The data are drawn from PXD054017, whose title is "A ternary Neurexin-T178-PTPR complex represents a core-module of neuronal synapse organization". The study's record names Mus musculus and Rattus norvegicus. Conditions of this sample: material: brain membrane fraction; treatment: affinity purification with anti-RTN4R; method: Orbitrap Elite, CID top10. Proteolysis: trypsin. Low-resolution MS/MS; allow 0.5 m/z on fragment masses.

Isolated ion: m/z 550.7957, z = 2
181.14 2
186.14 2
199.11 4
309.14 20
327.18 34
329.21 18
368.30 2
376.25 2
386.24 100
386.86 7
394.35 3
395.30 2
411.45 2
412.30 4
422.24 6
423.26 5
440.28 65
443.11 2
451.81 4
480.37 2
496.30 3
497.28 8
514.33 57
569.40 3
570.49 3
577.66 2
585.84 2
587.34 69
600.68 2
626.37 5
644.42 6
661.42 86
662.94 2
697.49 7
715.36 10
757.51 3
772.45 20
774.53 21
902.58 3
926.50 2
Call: (+27.99)-LGQLFQGPGR
How sure: 45%
Alternatives: (+27.99)-IGQLFQGPGR [45%]
Precursor neutral mass: 1099.577 Da
Peak identities (first sequence):
329.21	y(3)
386.24	y(4)
514.33	y(5)
661.42	y(6)
774.53	y(7)
902.58	y(8)
451.81	y(8)^2
480.37	y(9)^2
199.11	b(2)
327.18	b(3)
440.28	b(4)
587.34	b(5)
715.36	b(6)
772.45	b(7)
926.50	b(9)
368.30	y(4)-H2O
496.30	y(5)-H2O
497.28	y(5)-NH3
644.42	y(6)-NH3
757.51	y(7)-NH3
181.14	b(2)-H2O
309.14	b(3)-H2O
422.24	b(4)-H2O
569.40	b(5)-H2O
697.49	b(6)-H2O
412.30	a(4)